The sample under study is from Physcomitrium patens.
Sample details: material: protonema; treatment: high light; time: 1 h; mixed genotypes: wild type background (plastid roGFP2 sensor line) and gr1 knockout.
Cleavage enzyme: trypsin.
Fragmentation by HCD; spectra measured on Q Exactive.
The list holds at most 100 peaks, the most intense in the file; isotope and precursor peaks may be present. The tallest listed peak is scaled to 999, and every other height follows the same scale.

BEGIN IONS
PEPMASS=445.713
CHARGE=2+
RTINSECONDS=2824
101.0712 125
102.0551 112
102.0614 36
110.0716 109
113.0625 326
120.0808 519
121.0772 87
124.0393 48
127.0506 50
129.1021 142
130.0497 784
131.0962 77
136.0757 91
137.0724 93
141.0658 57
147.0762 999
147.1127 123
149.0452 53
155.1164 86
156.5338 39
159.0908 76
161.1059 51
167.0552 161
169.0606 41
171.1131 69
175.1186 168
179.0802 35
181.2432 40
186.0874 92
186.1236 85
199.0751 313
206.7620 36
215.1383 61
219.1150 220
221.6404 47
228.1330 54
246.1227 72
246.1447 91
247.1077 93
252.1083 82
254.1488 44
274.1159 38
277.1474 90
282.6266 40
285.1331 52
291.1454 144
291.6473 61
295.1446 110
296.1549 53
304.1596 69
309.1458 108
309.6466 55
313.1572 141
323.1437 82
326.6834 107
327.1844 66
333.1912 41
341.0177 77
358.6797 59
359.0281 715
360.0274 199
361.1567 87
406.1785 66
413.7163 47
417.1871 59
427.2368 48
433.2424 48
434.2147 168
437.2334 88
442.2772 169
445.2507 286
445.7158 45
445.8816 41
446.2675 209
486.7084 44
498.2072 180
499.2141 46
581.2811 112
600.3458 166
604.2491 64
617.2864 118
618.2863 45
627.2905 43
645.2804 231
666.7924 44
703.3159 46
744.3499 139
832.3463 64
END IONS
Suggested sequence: M[Oxidation]VNHFVQ
Confidence in the match: very likely, 95%
Competing matches: none
PTMs: oxidation on M1; Elemental formula: C39H59N11O11S; Calculated mass: 889.4116 Da; Share of listed intensity explained: 40%; Neutral mass: 889.411 Da; Peptide ends: one end was not made by the enzyme; Order not shown by the fragments: M1-V2
Interpreted peaks: 101.07 -> imm. Q | 110.07 -> imm. H | 120.08 -> imm. F | 130.05 -> y1-NH3+ | 147.08 -> y1+ | 219.12 -> a2+ | 228.13 -> y2-H2O+ | 246.14 -> y2+ | 247.11 -> b2+ | 323.14 -> b5++ | 361.16 -> b3+ | 413.72 -> precursor-CH4SO++ | 434.21 -> b4-CH4SO+ | 445.72 -> precursor++ | 498.21 -> b4+ | 499.21 -> b4+ isotope | 581.28 -> b5-CH4SO+ | 617.29 -> a5+ | 618.29 -> a5+ isotope | 627.29 -> y5-NH3+ | 645.28 -> b5+ | 744.35 -> b6+